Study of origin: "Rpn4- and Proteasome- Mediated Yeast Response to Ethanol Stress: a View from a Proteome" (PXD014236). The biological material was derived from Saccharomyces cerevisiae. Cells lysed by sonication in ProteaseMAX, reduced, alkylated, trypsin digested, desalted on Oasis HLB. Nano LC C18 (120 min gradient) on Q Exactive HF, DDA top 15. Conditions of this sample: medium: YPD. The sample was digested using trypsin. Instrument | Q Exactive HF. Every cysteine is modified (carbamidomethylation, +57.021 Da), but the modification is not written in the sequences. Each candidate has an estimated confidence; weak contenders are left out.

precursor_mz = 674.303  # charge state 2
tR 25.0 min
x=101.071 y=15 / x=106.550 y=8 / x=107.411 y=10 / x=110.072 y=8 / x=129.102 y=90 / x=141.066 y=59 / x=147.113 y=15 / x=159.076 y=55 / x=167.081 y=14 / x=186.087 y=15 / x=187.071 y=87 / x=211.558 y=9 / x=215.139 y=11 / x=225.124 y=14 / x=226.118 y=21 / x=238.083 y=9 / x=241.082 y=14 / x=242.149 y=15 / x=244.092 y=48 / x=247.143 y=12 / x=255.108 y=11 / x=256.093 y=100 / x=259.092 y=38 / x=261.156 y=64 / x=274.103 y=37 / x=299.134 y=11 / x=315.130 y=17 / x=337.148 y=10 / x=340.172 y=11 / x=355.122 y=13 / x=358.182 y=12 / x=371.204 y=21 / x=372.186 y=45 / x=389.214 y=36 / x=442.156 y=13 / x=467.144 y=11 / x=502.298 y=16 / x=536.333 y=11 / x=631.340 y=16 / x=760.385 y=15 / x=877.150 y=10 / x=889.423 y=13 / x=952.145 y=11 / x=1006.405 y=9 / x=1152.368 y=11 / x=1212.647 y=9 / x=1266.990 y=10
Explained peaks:
m/z 147.113: y1
m/z 261.156: y2
m/z 389.214: y3
m/z 502.298: y4
m/z 631.340: y5
m/z 760.385: y6
m/z 889.423: y7
m/z 187.071: b2
m/z 274.103: b3
m/z 129.102: y1-H2O
m/z 371.204: y3-H2O
m/z 372.186: y3-NH3
m/z 256.093: b3-H2O
m/z 442.156: b5-NH3
m/z 159.076: a2
m/z 186.087: int(AN)
m/z 241.082: int(EE-H2O)
m/z 242.149: int(LQ)
m/z 244.092: int(NE)
m/z 259.092: int(EE)
m/z 315.130: int(ANE)
m/z 101.071: Imm-Q
Peptide: ADSANEEELQNK, secure
Modifications: none
Theoretical neutral mass: 1346.5950 Da
Explained intensity: 71%
Backbone bonds with an ion: 9 of 11
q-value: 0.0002
Protein match: Importin subunit beta-4 (KAP123, P40069)
Protein's organism: Saccharomyces cerevisiae
Observed mass: 1346.591 Da
Order taken from the database: A1-D2, A4-N5